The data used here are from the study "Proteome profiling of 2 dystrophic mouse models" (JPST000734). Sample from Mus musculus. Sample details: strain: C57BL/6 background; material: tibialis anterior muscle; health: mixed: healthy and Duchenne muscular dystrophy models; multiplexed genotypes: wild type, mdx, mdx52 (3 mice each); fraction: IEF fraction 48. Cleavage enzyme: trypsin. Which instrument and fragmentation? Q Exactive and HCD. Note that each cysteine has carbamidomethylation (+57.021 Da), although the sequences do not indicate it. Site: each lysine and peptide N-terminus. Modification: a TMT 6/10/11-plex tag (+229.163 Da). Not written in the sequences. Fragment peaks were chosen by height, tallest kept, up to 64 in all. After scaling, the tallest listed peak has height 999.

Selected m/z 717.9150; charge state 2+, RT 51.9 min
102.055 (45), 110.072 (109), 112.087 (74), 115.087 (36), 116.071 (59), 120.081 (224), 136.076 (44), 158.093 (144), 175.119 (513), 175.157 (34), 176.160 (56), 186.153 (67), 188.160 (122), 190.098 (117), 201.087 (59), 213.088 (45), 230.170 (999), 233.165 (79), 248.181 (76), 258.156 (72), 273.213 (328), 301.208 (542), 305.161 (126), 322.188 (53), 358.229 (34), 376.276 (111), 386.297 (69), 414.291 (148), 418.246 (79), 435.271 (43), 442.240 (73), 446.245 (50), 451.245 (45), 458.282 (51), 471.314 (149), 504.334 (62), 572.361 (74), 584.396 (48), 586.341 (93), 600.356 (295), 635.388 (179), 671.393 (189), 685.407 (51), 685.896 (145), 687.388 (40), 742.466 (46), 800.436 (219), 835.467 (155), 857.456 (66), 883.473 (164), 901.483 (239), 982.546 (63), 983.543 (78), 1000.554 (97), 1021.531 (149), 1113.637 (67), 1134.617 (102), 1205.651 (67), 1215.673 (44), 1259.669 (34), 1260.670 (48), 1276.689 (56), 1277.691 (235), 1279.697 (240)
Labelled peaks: immonium E (102.06); immonium R-NH3 (112.09); immonium F (120.08); y1-NH3 (158.09); y1 (175.12); int EA (201.09); whole tag (230.17); a1 (273.21); b1 (301.21); y2-NH3 (305.16); y2 (322.19); a2 (386.30); b2 (414.29); y3-NH3 (418.25); y3 (435.27); b3 (471.31); a4 (572.36); b4 (600.36); y5 (635.39); b5 (671.39); b6 (800.44); y7 (835.47); b7-H2O (883.47); b7 (901.48); b8-H2O (982.55); b8-H2O isotope (983.54); b8 (1000.55); y9 (1021.53); b9 (1113.64); y10 (1134.62)
Proposed sequence: ALGEAETVLFR
Match probability: 99%
Other contenders: -
Mods: only the fixed ones
Elemental formula: C62[13C]4H108N15[15N]O19
Intensity explained: 69%
Bonds covered: 10 of 10
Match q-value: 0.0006
Protein match: tRNA endonuclease ANKZF1 (Ankzf1, Q80UU1)